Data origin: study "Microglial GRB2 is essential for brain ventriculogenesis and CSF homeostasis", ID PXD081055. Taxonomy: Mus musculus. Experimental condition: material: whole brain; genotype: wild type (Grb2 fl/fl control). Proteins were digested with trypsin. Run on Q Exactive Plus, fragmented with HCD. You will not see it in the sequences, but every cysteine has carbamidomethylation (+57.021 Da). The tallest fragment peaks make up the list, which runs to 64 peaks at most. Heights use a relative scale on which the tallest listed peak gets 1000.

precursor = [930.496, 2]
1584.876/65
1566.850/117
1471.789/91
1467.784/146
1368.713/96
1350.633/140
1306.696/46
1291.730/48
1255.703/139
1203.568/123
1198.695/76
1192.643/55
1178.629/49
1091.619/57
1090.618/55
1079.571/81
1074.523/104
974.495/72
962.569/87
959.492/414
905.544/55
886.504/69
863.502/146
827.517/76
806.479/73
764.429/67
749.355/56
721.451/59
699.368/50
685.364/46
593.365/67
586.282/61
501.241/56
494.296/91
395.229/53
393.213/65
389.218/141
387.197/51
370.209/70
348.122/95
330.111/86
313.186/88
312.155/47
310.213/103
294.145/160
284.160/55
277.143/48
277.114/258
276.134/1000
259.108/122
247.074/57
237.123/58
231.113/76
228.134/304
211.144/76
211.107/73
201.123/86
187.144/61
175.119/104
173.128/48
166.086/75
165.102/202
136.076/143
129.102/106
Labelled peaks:
y1 +F 166.086
y2 +Q 294.145
y3 +V 393.213
y8 886.504
y11 +PSK 1198.695
y12 +G 1255.703
y14 +SE 1471.789
y15 +L 1584.876
b2 +FQ 276.134
b3 +L 389.218
b9 974.495
b13 1368.713
b14 +V 1467.784
b15 +V 1566.850
b2-17 259.108
int PLV 310.213
int PSK 313.186
int GPSK 370.209
int PSPL 395.229
int PSPLV 494.296
int PSPLVV 593.365
Peptide call: FQLSEGPSKPSPLVVQF
Estimated probability: 0.99
Alternatives: none
Bonds covered: 9 of 16
Protein match: SH3-containing GRB2-like protein 3-interacting protein 1 (Sgip1, Q8VD37)
Protein positions: 753-769
Termini: one end was not made by the enzyme
Residues the ladder does not order: F1-Q2, S4-E5, P7-K9, P10-L13